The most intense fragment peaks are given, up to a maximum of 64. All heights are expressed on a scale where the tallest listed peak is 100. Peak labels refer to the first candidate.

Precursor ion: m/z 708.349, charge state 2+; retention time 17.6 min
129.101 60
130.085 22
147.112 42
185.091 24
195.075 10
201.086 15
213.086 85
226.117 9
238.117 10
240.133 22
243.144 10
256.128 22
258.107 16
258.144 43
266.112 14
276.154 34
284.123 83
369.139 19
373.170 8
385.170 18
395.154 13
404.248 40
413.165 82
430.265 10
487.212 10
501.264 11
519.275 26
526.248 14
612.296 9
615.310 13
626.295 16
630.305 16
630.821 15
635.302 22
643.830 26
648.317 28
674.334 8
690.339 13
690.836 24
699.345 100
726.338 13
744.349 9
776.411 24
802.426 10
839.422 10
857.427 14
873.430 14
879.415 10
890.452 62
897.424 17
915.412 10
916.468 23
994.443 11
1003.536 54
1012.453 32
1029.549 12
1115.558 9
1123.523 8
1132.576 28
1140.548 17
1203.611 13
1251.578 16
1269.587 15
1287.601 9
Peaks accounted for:
y1+ +K: 147.112
y2+ +E: 276.154
y3+ +K: 404.248
y4+ +D: 519.275
y5+ +E: 648.317
y6+ +K: 776.411
y7+ +N: 890.452
y8+ +L: 1003.536
y9+ +E: 1132.576
y10+ +A: 1203.611
y11++ +G: 630.821
b2+ +(+26)-EG: 213.086
b3+ +A: 284.123
b4+ +E: 413.165
b5+ +L: 526.248
b8+ +NKE: 897.424
b9+ +D: 1012.453
b10+ +K: 1140.548
b11+ +E: 1269.587
b11++: 635.302
y1-H2O+: 129.101
y1-NH3+: 130.085
y2-H2O+: 258.144
y4-H2O+: 501.264
y5-H2O+: 630.305
y7-NH3+: 873.430
y9-NH3+: 1115.558
b2-H2O+: 195.075
b3-H2O+: 266.112
b4-H2O+: 395.154
b8-H2O+: 879.415
b9-H2O+: 994.443
b10-NH3+: 1123.523
b11-H2O+: 1251.578
b11-H2O++: 626.295
a2+: 185.091
a3+: 256.128
a4+: 385.170
precursor-H2O++: 699.345
internal-AE: 201.086
internal-NK: 243.144
internal-GAE: 258.107
internal-KED: 373.170
internal-NKED: 487.212
Peptide call: (+26)-EGAELNKEDKEK
How sure: strong, 90%
Modified residues: an acetaldehyde adduct on the N-terminus
Theoretical neutral mass: 1414.6940 Da
Explained intensity: 82%
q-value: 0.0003
Measured neutral mass: 1414.683 Da
Order taken from the database: none

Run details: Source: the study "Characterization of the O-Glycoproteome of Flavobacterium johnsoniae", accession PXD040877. Taxon: Flavobacterium johnsoniae UW101. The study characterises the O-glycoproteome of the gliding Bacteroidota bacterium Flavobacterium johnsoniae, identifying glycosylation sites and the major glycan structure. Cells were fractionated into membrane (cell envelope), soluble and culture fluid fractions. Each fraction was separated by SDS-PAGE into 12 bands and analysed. Experimental condition: strain: UW101; material: soluble fraction; extract: SDS-PAGE gel bands, trypsin digest. The sample was digested using trypsin. The peptides were measured on Orbitrap Fusion Lumos.